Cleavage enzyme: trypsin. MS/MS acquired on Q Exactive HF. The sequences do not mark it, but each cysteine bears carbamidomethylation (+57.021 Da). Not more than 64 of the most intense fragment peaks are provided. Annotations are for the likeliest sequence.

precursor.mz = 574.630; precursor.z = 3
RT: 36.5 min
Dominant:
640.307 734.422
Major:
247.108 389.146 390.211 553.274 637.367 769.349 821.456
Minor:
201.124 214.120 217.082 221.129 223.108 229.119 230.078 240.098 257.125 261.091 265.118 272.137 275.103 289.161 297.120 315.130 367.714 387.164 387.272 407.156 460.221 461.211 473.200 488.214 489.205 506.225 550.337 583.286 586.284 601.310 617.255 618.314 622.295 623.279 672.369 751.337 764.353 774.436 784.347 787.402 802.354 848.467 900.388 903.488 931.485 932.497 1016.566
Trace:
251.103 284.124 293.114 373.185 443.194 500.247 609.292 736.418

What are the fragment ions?
ion	m/z
y6	734.422
y7	821.456
y5	637.367
y6++	367.714
y4	550.337
b2	217.082
b4	473.200
b7	802.354
y3	387.272
y8-NH3	903.488
b7-H2O	784.347
b5	586.284

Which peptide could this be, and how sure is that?
SEQQLDTVSPSYIVR (99%)

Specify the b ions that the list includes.
b2, b4, b5 and b7.

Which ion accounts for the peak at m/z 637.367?
That peak, m/z 637.367, is y5: the last 5 residues (SYIVR), charge 1+.

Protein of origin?
Arylphorin (LOC113516268, Q24995), residues 489 to 503.

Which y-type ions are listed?
y3, y4, y5, y6 and y7.